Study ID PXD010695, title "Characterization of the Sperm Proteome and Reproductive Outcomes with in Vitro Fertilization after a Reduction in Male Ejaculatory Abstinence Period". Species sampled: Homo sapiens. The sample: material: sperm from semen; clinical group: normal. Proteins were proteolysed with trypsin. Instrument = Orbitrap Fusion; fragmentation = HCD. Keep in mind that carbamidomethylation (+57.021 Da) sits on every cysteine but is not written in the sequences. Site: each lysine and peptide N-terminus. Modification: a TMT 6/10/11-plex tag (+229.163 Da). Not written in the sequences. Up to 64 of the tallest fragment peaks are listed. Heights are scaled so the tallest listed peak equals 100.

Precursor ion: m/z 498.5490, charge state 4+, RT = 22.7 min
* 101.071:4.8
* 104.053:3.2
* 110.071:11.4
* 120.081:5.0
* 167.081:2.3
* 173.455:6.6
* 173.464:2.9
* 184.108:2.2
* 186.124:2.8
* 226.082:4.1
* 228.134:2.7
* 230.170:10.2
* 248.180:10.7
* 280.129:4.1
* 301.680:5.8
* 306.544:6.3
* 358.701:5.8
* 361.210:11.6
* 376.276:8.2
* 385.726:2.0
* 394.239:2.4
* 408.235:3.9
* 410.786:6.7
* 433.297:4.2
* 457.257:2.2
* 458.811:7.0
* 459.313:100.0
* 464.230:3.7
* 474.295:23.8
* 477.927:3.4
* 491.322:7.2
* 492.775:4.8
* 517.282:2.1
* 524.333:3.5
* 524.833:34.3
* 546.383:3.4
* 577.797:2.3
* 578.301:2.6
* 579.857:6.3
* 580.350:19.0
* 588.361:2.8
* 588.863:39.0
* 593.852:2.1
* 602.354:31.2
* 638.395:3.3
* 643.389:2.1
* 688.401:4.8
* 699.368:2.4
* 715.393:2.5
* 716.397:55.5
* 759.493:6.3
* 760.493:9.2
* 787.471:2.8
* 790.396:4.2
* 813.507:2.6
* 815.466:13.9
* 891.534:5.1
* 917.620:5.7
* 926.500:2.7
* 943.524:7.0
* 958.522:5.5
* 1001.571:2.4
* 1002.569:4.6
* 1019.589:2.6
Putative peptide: MLQNVQMPSKK (firm, 99%)
Formula: C79[13C]12H158N19[15N]3O22S2; Theoretical neutral mass: 1990.1676 Da; Share of listed intensity explained: 70%; Neutral mass: 1990.167 Da
Peak assignments:
ion	m/z
y1	376.28
y3++	410.79
y4	917.62
y4++	459.31
y4+++	306.54
y5++	524.83
y6++	588.86
y7++	638.40
b1	361.21
b2	474.30
b3	602.35
b4	716.40
b5	815.47
b6	943.52
y6-H2O++	579.86
y6-NH3++	580.35
b4-NH3	699.37
b6-NH3	926.50
a4	688.40
a5	787.47
internal VQ	228.13
Q immonium	101.07
M immonium	104.05
cleaved tag	230.17